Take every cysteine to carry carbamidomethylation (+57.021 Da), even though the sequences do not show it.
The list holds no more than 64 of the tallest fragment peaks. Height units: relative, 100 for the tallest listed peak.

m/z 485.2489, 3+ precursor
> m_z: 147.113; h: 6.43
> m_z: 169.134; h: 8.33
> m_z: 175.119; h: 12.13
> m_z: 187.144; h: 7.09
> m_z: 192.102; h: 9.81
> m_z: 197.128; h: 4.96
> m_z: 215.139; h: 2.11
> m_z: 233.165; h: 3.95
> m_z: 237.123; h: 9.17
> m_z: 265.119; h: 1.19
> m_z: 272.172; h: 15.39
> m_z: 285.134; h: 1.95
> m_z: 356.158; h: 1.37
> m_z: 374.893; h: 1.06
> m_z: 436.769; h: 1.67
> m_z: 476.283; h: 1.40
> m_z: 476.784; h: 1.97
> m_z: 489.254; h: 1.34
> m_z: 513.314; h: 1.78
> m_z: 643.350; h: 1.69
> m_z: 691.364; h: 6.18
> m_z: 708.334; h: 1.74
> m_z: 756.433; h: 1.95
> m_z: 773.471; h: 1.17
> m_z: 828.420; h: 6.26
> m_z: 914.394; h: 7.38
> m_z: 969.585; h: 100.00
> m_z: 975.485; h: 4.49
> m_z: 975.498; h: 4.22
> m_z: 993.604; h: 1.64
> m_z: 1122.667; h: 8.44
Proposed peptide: YTTIFHTNLSEK - fairly confident, 90%
Elemental formula: C66H100N16O21
Theoretical neutral mass: 1452.7249 Da
Error: -0.0 ppm
Explained intensity: 14%
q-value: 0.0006
Protein match: Nuclear pore complex protein 5 (npp-5, Q19131)
Observed mass: 1452.725 Da
Order not fixed by the main ion series: Y1-T2, T3-I4, T7-E11
Labelled peaks:
| m/z | ion |
|---|---|
| 147.113 | y1 |
| 691.364 | y6 |
| 828.420 | y7 |
| 975.485 | y8 |
| 265.119 | b2 |
| 237.123 | a2 |

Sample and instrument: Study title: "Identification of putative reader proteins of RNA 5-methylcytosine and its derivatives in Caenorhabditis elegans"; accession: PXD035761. The sample derives from Caenorhabditis elegans. Recorded for this sample: material: whole worm lysate, RNA bait pulldown; time: gravid adult; medium: NGM plates with E. coli HB101. Digestion was done with trypsin. Data acquired on Q Exactive. Fragment m/z values are singly charged equivalents where a charge could be assigned, and as recorded otherwise.